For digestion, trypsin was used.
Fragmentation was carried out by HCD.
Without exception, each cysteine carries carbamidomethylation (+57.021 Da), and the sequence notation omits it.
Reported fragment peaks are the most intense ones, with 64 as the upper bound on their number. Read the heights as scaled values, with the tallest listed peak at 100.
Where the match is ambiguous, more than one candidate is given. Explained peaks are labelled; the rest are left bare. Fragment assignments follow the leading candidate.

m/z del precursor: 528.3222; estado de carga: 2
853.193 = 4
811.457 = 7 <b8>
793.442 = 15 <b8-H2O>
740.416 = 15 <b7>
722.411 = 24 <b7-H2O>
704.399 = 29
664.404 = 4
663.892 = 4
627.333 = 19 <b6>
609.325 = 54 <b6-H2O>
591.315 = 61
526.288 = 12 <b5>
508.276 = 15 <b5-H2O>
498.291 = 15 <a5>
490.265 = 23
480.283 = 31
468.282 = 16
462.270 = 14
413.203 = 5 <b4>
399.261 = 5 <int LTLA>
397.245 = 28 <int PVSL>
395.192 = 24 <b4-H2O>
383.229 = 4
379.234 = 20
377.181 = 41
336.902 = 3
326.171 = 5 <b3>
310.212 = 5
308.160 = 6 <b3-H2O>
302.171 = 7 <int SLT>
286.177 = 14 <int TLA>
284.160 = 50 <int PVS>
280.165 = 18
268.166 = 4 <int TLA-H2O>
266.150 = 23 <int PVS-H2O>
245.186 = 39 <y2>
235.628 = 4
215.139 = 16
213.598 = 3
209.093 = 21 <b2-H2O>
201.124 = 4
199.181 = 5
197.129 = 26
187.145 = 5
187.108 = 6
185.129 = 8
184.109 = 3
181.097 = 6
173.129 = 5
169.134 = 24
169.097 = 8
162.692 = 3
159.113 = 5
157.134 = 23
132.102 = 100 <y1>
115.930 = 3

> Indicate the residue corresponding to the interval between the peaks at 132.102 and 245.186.
A difference of 113.084 is observed; it matches leucine or isoleucine (L/I), residue mass 113.084.

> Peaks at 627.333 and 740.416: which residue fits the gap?
The gap equals 113.083 and corresponds to leucine or isoleucine (L/I), which has a residue mass of 113.084.

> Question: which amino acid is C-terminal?
Leucine or isoleucine, written L/I.

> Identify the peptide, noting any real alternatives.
{"EPVSLTLALL": 0.99}